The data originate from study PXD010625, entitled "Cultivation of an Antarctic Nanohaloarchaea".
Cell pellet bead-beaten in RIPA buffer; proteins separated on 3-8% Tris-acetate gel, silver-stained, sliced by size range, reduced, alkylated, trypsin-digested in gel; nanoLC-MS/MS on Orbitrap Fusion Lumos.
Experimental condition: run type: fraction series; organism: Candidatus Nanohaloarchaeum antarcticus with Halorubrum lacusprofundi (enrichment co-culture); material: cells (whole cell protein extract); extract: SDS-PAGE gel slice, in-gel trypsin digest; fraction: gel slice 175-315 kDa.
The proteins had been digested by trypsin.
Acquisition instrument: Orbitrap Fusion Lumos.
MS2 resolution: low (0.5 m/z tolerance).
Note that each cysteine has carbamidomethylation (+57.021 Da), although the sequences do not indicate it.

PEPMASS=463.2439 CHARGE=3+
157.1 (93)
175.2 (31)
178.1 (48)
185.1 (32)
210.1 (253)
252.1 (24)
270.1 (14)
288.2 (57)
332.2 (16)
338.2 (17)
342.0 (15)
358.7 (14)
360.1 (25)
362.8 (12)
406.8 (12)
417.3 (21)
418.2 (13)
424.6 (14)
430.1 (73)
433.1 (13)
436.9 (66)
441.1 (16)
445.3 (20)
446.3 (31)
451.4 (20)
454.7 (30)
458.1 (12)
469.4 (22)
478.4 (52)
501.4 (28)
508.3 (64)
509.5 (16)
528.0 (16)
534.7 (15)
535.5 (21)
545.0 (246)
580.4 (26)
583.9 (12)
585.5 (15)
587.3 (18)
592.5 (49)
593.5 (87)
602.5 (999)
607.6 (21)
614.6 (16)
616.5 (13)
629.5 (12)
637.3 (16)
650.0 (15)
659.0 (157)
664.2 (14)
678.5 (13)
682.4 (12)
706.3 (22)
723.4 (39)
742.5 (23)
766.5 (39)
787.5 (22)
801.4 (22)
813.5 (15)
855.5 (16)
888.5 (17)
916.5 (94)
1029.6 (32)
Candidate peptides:
- ALDSELRGEELR, almost certain
Modified residues: none
Error: -0.3 ppm
Bonds covered: 8 of 11
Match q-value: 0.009
Precursor neutral mass: 1386.710 Da
Identified fragments: a2 or y1-H2O 157.1; y1 175.2; b2 185.1; y2 288.2; y3 417.3; y7^2 436.9; y8^2 501.4; y9^2 545.0; y10-H2O^2 593.5; y10^2 602.5; b11^2 607.6; y11^2 659.0